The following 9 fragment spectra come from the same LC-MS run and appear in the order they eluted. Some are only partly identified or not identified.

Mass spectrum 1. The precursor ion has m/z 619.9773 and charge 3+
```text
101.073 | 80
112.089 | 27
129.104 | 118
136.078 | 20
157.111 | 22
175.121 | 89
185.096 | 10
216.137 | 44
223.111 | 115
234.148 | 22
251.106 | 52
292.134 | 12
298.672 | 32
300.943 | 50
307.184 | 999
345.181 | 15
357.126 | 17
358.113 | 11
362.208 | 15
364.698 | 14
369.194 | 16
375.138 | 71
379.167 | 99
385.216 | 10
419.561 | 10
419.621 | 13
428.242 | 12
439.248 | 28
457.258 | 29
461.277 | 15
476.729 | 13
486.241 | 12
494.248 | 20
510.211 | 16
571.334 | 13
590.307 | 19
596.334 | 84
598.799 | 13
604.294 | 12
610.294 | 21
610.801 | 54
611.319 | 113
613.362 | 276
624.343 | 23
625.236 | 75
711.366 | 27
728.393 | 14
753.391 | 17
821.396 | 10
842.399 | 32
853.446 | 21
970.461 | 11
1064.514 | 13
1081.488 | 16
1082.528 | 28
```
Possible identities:
  SKPSVTQM(+15.99)NNEYVQSK at M+2 (85%)
Protein match: Putative septum formation initiator DivIC (BTBSAS_60011, A0A1D2M0B4)
Fragment assignments:
- y1-H2O, 129.104
- imm(Q), 101.073
- b2, 216.137
- y5, 624.343
- y2, 234.148
- imm(Y), 136.078
- y6, 753.391
- y4, 461.277
- y3, 362.208
- y3-NH3, 345.181
- y9-CH4SO, 1064.514
- b9-H2O++, 486.241

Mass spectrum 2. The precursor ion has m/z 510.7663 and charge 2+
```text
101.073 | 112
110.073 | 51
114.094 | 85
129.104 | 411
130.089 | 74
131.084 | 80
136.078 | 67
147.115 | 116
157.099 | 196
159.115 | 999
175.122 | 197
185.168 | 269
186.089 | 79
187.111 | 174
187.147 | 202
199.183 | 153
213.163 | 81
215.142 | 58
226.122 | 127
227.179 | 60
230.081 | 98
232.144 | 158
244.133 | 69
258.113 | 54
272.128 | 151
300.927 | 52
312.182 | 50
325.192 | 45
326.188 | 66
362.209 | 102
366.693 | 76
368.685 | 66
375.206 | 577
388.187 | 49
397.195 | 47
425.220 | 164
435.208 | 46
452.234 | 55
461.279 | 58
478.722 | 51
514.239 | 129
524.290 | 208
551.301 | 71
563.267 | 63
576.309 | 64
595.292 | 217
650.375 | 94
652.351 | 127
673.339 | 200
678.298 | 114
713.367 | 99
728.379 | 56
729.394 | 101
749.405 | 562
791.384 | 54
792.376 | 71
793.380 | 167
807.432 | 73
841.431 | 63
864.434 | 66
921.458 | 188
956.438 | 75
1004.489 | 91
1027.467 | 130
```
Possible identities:
  VGDPQVSYR (99%)
Protein match: Elongation factor G (fusA, A0A1D2JVD7)
Fragment assignments:
- y6++, 375.206
- y6, 749.405
- a2, 129.104
- y4, 524.290
- y1, 175.122
- b2, 157.099
- y8, 921.458
- y3, 425.220
- b3, 272.128
- y5, 652.351
- imm(Q), 101.073
- y6-NH3++, 366.693
- a3, 244.133
- imm(Y), 136.078
- y7, 864.434
- PQV internal, 325.192

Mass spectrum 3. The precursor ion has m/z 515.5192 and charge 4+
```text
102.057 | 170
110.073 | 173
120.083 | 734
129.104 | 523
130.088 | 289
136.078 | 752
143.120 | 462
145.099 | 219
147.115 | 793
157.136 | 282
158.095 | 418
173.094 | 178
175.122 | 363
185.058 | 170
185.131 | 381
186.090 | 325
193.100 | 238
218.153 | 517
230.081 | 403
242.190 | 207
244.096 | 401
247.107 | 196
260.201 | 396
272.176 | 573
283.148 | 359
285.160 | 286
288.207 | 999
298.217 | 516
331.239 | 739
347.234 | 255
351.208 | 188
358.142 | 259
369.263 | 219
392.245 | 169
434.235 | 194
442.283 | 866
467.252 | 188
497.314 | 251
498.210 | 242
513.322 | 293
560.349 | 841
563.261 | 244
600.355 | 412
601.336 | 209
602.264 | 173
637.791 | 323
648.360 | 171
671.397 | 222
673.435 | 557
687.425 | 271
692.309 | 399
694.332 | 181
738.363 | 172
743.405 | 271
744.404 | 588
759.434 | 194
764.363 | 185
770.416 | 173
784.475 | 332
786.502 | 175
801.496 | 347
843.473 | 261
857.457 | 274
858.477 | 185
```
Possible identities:
  RYENEAM(+15.99)VGHAIASAGIPR at M+1 (95%)
Protein match: Aldo/keto reductase (ytbE, A0A1D2LK16)
Fragment assignments:
- y4, 442.283
- imm(Y), 136.078
- y2, 272.176
- y1-NH3, 158.095
- y6, 600.355
- b5, 692.309
- y1, 175.122
- y8, 784.475
- b11++, 637.791
- y5, 513.322
- b4, 563.261
- y7, 671.397
- b14-H2O++, 764.363
- b12++, 694.332
- imm(H), 110.073
- b10++, 602.264
- y13++, 648.360
- imm(E), 102.057

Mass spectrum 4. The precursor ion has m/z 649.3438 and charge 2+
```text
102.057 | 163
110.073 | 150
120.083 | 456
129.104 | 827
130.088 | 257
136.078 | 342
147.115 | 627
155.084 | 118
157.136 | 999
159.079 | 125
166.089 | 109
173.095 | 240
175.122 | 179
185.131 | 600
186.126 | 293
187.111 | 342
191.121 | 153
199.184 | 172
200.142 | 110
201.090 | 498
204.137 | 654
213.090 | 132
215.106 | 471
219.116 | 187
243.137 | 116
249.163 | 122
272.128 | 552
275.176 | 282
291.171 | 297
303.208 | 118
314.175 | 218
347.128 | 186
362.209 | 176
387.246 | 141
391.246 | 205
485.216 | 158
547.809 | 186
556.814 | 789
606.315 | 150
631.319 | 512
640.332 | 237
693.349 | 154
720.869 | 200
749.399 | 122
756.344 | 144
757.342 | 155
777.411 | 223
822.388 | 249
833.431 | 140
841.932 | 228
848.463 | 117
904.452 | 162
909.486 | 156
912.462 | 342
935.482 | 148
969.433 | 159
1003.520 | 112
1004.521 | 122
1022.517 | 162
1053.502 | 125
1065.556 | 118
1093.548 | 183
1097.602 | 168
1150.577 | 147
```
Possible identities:
  RYIMEELSAGK at M+1 (99%)
Protein match: Class I SAM-dependent rRNA methyltransferase (rlmI, A0A1D2K448)
Fragment assignments:
- y1-H2O, 129.104
- y2, 204.137
- y1, 147.115
- imm(Y), 136.078
- y2-NH3, 187.111
- y2-H2O, 186.126
- y3, 275.176
- y1-NH3, 130.088
- b6, 822.388
- parent-NH3++, 640.332
- b9, 1093.548
- y4, 362.209
- imm(E), 102.057
- b8, 1022.517
- b5, 693.349
- b7, 935.482
- b10, 1150.577
- a9, 1065.556

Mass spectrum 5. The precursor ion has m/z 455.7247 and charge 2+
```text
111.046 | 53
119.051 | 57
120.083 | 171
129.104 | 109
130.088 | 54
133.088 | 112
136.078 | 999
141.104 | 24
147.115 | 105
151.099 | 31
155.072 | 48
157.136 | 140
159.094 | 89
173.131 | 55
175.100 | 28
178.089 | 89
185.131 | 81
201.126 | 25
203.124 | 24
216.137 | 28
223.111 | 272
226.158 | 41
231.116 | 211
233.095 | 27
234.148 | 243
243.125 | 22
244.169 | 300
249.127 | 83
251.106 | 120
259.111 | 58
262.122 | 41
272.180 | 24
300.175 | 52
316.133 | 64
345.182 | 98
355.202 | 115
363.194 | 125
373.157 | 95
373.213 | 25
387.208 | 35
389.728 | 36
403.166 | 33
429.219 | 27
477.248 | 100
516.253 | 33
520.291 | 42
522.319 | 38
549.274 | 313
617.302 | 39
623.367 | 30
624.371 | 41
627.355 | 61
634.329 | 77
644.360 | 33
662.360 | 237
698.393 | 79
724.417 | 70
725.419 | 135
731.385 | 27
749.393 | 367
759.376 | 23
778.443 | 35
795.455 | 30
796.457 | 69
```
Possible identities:
  EFNFEPK (95%)
Protein match: Serine--tRNA ligase (serS, A0A1D2L135)
Fragment assignments:
- y2, 244.169
- imm(F), 120.083
- y3-H2O, 355.202
- y1, 147.115
- b3-H2O, 373.157
- a2, 249.127
- y5, 634.329
- b2-H2O, 259.111
- y1-NH3, 130.088
- y5-NH3, 617.302
- y3, 373.213

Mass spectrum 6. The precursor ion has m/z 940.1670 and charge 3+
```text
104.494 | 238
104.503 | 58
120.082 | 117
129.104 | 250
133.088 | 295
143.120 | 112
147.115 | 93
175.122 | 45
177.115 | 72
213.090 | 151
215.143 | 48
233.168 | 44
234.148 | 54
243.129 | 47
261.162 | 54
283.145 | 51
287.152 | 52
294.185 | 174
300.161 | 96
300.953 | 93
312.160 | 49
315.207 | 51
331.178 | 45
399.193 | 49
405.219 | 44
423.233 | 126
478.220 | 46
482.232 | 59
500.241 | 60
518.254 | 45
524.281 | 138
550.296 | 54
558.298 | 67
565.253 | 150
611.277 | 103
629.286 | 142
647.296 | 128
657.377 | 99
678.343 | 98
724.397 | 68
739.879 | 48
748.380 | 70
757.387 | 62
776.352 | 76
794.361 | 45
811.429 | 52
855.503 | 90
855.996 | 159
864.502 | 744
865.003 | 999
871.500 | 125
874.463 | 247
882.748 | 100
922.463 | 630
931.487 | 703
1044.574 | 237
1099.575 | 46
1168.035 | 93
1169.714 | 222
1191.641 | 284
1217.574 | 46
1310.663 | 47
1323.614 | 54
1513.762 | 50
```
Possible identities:
  KQTAEVTIGNGLEDGIFLGPVISDESK at M+1 (99%)
Fragment assignments:
- y9, 931.487
- y11, 1191.641
- y1-H2O, 129.104
- y8, 874.463
- y10, 1044.574
- y5, 565.253
- b8, 871.500
- imm(F), 120.082
- y6, 678.343
- AEV internal, 300.161
- y1, 147.115
- b15-H2O++, 748.380
- b5, 558.298
- b15++, 757.387
- y2, 234.148
- b11++, 550.296
- b15, 1513.762
- b11, 1099.575
- y4, 478.220

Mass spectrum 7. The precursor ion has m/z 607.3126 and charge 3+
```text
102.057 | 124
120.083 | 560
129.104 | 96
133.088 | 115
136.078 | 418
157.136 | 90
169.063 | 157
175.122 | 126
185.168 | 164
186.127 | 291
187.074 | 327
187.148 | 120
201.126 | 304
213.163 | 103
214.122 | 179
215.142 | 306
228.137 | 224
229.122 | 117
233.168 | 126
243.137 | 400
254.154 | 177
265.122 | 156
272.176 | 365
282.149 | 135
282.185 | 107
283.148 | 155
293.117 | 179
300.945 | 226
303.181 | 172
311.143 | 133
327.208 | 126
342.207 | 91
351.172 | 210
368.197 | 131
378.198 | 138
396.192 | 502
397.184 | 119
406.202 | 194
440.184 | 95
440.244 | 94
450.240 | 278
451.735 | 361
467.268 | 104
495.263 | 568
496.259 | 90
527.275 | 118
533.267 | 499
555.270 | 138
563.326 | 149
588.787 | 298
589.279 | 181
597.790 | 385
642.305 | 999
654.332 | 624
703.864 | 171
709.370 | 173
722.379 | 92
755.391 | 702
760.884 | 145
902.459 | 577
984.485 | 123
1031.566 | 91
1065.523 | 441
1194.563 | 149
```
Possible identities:
  EGLNVLEYFISS(+27.99)HGAR (60%)
  EGLNVLEYFIS(+27.99)SHGAR (30%)
The site of the modification is ambiguous.
Protein match: DNA-directed RNA polymerase subunit beta' (rpoC, P77839)
Fragment assignments (best match):
- y6, 642.305
- y11++, 654.332
- y8, 902.459
- b5-H2O, 495.263
- imm(F), 120.083
- b4-H2O, 396.192
- y9++, 533.267
- imm(Y), 136.078
- LE internal, 243.137
- y10++, 597.790
- y8++, 451.735
- b2, 187.074
- LE-CO internal, 215.142
- IS internal, 201.126
- y10-H2O++, 588.787
- NV-CO internal, 186.127
- LN internal, 228.137
- LEY internal, 406.202
- y10-NH3++, 589.279
- NV internal, 214.122
- EY internal, 293.117
- y3, 303.181
- y12++, 703.864
- VL-CO internal, 185.168
- b2-H2O, 169.063
- EY-CO internal, 265.122
- YF-CO internal, 283.148
- y10, 1194.563
- y13++, 760.884
- y7++, 378.198
- y5, 555.270
- b3-H2O, 282.149
- YF internal, 311.143
- y1, 175.122
- LNV internal, 327.208
- a1, 102.057
- b4-NH3, 397.184
- VL internal, 213.163
- EYF internal, 440.184
- y4, 440.244
- VLE internal, 342.207

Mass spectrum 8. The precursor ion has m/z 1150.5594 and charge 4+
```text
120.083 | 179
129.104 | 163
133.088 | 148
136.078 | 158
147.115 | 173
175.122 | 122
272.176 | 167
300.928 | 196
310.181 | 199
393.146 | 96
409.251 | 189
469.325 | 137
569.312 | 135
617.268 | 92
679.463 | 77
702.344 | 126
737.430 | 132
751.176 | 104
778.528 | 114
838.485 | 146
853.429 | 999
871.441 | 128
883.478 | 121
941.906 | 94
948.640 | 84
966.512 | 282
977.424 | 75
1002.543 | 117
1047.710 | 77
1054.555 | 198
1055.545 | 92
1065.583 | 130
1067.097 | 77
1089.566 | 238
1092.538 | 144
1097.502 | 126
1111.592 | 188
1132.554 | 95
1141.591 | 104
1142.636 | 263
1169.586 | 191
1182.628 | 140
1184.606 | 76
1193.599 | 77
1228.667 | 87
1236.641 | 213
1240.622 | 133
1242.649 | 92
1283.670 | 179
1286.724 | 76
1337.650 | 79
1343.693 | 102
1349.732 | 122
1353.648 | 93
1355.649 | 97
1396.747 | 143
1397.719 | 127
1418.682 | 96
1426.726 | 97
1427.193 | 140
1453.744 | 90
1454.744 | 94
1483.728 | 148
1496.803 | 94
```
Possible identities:
  QFQLKPMNSEEAVLQM(+15.99)NMLGHDFFIYNDADSETTNIVYK at M+2 (20%)
  QFQLKPMNSEEAVLQMNM(+15.99)LGHDFFIYNDADSETTNIVYK at M+2 (20%)
  QFQLKPMNSEEAVLQM(+15.99)N(+0.98)MLGHDFFIYNDADSETTNIVYK at M+1 (10%)
Fragment assignments (best match):
- y2, 310.181
- y9, 1054.555
- y10, 1169.586
- y3, 409.251
- imm(F), 120.083
- y1, 147.115
- y1-H2O, 129.104
- imm(Y), 136.078
- y7, 838.485
- y11, 1240.622
- y6, 737.430
- b12++, 702.344
- y12, 1355.649
- y12-H2O, 1337.650

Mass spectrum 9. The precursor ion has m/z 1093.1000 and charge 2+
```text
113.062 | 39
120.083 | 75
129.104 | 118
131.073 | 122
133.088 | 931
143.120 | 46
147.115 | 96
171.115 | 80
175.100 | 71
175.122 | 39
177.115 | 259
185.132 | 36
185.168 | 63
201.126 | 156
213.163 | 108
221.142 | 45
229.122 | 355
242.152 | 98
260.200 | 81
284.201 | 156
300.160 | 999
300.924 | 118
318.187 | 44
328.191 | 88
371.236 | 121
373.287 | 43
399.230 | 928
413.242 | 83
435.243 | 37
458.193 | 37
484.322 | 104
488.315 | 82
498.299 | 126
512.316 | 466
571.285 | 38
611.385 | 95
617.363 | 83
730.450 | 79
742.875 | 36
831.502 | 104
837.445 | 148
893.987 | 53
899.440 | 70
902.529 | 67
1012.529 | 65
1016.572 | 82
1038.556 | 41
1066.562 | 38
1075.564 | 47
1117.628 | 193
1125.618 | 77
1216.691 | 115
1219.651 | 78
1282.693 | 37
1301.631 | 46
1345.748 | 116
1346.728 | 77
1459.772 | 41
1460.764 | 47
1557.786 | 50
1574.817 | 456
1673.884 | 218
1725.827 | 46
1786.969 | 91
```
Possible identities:
  DIAVLVNN(+0.98)EVTNATLEDIIK (75%)
  DIAVLVN(+0.98)NEVTNATLEDIIK (20%)
The site of the modification is ambiguous.
Protein match: Phenylalanine--tRNA ligase beta subunit (pheT, A0A1D2L887)
Fragment assignments (best match):
- b3, 300.160
- b4, 399.230
- b5, 512.316
- y14, 1574.817
- b2, 229.122
- y15, 1673.884
- y10, 1117.628
- a2, 201.126
- IAV internal, 284.201
- y15++, 837.445
- a4, 371.236
- y1-H2O, 129.104
- y12, 1345.748
- y11, 1216.691
- VL internal, 213.163
- y7, 831.502
- a5, 484.322
- y1, 147.115
- b6, 611.385
- y16, 1786.969
- y5, 617.363
- y9, 1016.572
- y4, 488.315
- y2, 260.200
- AV internal, 171.115
- y6, 730.450
- y8, 902.529
- VL-CO internal, 185.168
- y16++, 893.987
- y14-NH3, 1557.786
- y13, 1460.764
- AV-CO internal, 143.120
- y3, 373.287
- VNN(+0.98)E internal, 458.193
- IA internal, 185.132

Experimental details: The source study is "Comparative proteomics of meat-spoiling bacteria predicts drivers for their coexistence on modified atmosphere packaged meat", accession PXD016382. Sample conditions: material: bacterial cells; medium: meat simulation medium; time: exponential growth phase. Proteins were proteolysed with trypsin. Instrument and fragmentation method: Q Exactive HF-X, HCD.